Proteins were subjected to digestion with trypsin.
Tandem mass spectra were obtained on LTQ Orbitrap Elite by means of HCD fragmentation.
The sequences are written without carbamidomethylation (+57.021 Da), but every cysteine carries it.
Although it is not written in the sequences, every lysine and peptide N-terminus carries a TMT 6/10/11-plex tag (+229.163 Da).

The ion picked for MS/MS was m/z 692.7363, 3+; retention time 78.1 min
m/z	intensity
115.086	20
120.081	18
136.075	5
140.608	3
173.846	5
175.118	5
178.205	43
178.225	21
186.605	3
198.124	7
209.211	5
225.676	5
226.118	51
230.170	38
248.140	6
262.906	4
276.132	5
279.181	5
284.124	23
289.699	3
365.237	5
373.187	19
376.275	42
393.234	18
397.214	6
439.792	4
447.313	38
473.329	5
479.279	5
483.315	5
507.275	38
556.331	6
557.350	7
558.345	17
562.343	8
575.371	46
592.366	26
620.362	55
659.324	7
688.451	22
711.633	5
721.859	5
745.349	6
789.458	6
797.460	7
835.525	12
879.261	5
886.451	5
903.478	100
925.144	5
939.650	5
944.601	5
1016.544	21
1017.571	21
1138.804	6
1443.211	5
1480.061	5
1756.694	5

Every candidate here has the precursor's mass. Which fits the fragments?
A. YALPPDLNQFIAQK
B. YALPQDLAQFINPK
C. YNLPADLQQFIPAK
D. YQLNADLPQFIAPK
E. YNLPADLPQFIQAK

Chosen: E (YNLPADLPQFIQAK). Matched b and y ions stand at 5 for A, 3 for B, 7 for C, 3 for D and 9 for E.

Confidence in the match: 0.99
Assigned peaks:
120.08 F immonium
136.08 Y immonium
198.12 internal PQ-CO
226.12 internal PQ
230.17 cleaved tag
248.14 internal QF-CO
276.13 internal QF
284.12 internal PAD
365.24 a1
373.19 internal PQF
376.28 y1
393.23 b1
447.31 y2
479.28 a2
507.28 b2
558.35 y3-NH3
575.37 y3
592.37 a3
620.36 b3
688.45 y4
835.53 y5
886.45 b6-NH3
903.48 b6